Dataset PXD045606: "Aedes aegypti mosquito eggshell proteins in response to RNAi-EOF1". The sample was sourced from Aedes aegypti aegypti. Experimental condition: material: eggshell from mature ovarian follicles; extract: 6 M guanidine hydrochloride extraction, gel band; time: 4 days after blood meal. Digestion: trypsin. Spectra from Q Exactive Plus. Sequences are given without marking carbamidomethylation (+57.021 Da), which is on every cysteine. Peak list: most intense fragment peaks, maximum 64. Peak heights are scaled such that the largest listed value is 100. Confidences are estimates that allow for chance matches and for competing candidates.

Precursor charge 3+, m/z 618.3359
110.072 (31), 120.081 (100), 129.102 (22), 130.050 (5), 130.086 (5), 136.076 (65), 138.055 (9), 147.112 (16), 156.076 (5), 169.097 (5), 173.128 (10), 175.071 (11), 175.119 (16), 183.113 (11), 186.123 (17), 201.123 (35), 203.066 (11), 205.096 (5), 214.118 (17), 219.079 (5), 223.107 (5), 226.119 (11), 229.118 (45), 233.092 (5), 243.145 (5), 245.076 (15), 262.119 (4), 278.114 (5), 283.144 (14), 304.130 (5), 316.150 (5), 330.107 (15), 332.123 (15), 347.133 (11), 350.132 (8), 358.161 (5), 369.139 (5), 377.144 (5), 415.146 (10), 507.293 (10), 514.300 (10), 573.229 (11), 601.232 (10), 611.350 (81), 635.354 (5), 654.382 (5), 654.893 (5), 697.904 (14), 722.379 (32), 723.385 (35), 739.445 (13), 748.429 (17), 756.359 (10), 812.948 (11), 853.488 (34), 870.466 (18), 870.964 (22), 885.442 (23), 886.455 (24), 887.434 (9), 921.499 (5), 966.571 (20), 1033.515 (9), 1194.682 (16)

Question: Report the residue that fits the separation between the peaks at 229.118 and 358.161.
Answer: Gap of 129.043 observed, consistent with residue mass 129.043 for glutamate (E).

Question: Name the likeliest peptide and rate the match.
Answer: IDETSIDLLNKPPIER 99%

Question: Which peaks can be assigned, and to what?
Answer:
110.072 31 ?
120.081 100 ?
129.102 22 ?
130.050 5 ?
130.086 5 ?
136.076 65 ?
138.055 9 ?
147.112 16 ?
156.076 5 ?
169.097 5 ?
173.128 10 ?
175.071 11 ?
175.119 16 y(1)
183.113 11 ?
186.123 17 ?
201.123 35 a(2)
203.066 11 ?
205.096 5 ?
214.118 17 ?
219.079 5 ?
223.107 5 ?
226.119 11 ?
229.118 45 b(2)
233.092 5 ?
243.145 5 ?
245.076 15 ?
262.119 4 ?
278.114 5 ?
283.144 14 ?
304.130 5 ?
316.150 5 internal SID
330.107 15 ?
332.123 15 ?
347.133 11 ?
350.132 8 ?
358.161 5 b(3)
369.139 5 ?
377.144 5 ?
415.146 10 ?
507.293 10 ?
514.300 10 y(4)
573.229 11 ?
601.232 10 ?
611.350 81 y(5)
635.354 5 ?
654.382 5 y(11)^2
654.893 5 ?
697.904 14 y(12)^2
722.379 32 ?
723.385 35 ?
739.445 13 y(6)
748.429 17 y(13)^2
756.359 10 ?
812.948 11 y(14)^2
853.488 34 y(7)
870.466 18 y(15)^2
870.964 22 y(15)^2 M+1
885.442 23 ?
886.455 24 ?
887.434 9 b(8)
921.499 5 ?
966.571 20 y(8)
1033.515 9 ?
1194.682 16 y(10)

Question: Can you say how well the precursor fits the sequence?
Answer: Error -4.5 ppm vs. calculated m/z 618.3387.